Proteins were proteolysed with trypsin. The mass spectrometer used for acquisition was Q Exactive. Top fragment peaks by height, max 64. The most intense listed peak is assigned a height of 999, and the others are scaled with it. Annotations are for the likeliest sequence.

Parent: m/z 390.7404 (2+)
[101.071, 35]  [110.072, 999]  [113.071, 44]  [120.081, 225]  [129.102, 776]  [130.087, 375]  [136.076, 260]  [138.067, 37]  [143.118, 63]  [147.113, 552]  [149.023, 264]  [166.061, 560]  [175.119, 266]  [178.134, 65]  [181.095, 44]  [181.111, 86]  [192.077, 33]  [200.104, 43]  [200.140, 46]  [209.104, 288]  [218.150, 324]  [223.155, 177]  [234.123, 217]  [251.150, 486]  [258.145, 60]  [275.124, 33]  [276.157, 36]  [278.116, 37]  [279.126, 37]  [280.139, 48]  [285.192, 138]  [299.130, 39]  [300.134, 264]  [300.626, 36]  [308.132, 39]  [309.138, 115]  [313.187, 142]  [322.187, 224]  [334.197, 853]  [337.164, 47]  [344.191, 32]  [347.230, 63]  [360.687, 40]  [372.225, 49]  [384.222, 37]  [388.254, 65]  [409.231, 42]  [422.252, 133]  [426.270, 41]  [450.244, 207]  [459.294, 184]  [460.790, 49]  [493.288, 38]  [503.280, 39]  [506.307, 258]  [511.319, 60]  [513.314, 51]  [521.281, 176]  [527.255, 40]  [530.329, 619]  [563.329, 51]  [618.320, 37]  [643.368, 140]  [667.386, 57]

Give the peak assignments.
147.113 y1 +K
218.150 y2 +A
388.254 y4 +GI
459.294 y5 +A
530.329 y6 +A
667.386 y7 +H
334.197 y7++
251.150 b2 +IH
322.187 b3 +A
450.244 b5 +AG
563.329 b6 +I
129.102 y1-H2O
130.087 y1-NH3
200.140 y2-H2O
223.155 a2
422.252 a5
200.104 int. AAG
209.104 int. HA
280.139 int. HAA
313.187 int. AAGI
337.164 int. HAAG
110.072 imm H

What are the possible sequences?
IHAAGIAK, 0.99

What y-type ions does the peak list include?
y1, y2, y4, y5, y6 and y7.

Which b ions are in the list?
b2, b3, b5 and b6.

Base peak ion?
m/z 110.072, ion imm H, the immonium ion of histidine.

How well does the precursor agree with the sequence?
Referenced to the computed m/z of 390.7400, the error is +1.1 ppm.